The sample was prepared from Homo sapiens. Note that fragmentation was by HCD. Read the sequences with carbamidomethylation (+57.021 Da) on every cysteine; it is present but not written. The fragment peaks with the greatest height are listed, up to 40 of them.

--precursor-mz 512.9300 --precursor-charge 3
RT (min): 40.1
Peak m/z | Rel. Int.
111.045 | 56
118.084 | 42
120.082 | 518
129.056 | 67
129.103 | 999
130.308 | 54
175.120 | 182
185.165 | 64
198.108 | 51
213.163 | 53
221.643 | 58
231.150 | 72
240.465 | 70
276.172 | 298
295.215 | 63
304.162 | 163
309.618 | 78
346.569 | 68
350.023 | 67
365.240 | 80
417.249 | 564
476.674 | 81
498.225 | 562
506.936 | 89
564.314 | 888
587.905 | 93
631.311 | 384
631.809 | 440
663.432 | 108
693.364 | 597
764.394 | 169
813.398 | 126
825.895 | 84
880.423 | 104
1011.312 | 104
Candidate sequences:
1. FKPPTSDAEFLER	0.99
PTMs: none; Precursor mass error: +4.0 ppm; Explained intensity: 64%; Cleavages seen: 7 of 12; Source protein: Paraneoplastic antigen Ma1 (PNMA1, Q8ND90); Location: 92-104; Organism: Homo sapiens; Neutral mass: 1535.768 Da; Stretches of unproven order: F1-K2, P3-D7
Ion assignments: immonium F (120.082); y1 (175.120); b2 (276.172); y2 (304.162); y3 (417.249); PPTSD internal (498.225); y4 (564.314); y11++ (631.311); y11++ iso1 (631.809); y5 (693.364); y6 (764.394)